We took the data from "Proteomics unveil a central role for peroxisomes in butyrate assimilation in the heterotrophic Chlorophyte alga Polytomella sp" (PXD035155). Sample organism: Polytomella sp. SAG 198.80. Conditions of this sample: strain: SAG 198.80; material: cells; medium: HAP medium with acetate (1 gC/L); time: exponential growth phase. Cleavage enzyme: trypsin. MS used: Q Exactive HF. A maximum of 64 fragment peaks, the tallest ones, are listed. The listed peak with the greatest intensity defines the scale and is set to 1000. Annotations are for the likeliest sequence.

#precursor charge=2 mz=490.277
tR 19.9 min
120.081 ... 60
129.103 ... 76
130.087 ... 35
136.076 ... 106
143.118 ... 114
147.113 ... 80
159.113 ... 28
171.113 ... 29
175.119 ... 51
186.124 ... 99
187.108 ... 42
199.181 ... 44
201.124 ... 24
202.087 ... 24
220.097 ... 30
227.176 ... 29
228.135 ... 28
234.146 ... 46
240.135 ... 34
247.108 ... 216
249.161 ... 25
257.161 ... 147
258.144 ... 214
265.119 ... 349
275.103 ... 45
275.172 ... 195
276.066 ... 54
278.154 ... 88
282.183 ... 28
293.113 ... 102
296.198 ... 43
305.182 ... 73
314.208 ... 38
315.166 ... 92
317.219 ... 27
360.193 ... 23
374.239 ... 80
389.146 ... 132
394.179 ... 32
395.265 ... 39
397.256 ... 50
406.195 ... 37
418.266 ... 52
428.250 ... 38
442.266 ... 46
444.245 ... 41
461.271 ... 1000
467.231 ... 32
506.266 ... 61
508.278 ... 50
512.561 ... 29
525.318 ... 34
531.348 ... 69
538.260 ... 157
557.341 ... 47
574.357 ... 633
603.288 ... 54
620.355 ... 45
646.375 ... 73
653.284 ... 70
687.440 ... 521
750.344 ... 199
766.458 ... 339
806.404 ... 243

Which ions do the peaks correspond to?
147.113	y1 +K
275.172	y2 +Q
374.239	y3 +V
461.271	y4 +S
574.357	y5 +I
687.440	y6 +L
293.113	b2 +EY
406.195	b3 +L
129.103	y1-H2O
130.087	y1-NH3
257.161	y2-H2O
258.144	y2-NH3
444.245	y4-NH3
275.103	b2-H2O
265.119	a2
159.113	SV-CO internal
187.108	SV internal
199.181	LI-CO internal
201.124	IS internal
227.176	LI internal
228.135	VQ internal
296.198	LIS-H2O internal
314.208	LIS internal
315.166	SVQ internal
428.250	ISVQ internal
136.076	Y immonium

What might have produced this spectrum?
EYLISVQK (0.99)

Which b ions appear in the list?
b2 and b3.

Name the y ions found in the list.
y1, y2, y3, y4, y5 and y6.

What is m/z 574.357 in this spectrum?
m/z 574.357 is labelled y5, which refers to the last 5 residues (ISVQK), charge 1+.

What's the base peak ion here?
m/z 461.271 is due to y4, that is, the last 4 residues (SVQK), charge 1+.